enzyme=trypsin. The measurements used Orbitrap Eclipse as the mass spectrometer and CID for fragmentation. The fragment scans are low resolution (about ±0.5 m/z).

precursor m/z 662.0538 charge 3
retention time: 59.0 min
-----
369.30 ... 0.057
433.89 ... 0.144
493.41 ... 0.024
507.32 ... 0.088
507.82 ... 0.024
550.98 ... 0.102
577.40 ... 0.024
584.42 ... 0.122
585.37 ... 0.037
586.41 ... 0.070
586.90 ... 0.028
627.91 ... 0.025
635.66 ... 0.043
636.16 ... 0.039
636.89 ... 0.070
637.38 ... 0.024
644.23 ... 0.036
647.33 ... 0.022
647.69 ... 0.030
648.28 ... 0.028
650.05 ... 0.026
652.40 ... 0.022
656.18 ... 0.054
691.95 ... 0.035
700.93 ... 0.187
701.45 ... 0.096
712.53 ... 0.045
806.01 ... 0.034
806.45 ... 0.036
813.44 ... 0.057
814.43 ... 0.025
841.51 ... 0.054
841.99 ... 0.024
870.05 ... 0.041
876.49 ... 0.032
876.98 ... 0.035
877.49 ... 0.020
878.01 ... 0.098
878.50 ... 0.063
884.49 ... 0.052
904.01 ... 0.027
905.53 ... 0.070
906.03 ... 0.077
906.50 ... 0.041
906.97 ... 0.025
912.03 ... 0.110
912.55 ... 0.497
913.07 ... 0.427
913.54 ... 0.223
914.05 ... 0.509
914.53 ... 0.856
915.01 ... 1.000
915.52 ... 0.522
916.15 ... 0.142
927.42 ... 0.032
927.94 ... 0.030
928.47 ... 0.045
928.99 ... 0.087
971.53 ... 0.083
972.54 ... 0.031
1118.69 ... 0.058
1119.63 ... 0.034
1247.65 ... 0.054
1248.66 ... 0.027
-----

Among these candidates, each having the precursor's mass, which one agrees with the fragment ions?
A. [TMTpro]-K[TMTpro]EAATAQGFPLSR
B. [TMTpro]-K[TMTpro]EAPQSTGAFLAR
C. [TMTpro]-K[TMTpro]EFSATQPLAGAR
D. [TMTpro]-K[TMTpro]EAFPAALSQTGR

The answer is C.

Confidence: very strong
Peak labels: {"700.93": "b7++", "433.89": "b2++ or y9-H2O++", "584.42": "y6", "550.98": "b4++ or y11-H2O++", "507.32": "b3++", "971.53": "y10", "636.89": "b6++", "905.53": "b12++", "1118.69": "y11", "813.44": "y8", "1247.65": "y12", "841.51": "b10++", "884.49": "y9", "712.53": "y7", "870.05": "b11++", "585.37": "y6 iso1", "1119.63": "y11 iso1", "806.01": "b9++", "972.54": "y10 iso1", "1248.66": "y12 iso1", "814.43": "y8 iso1"}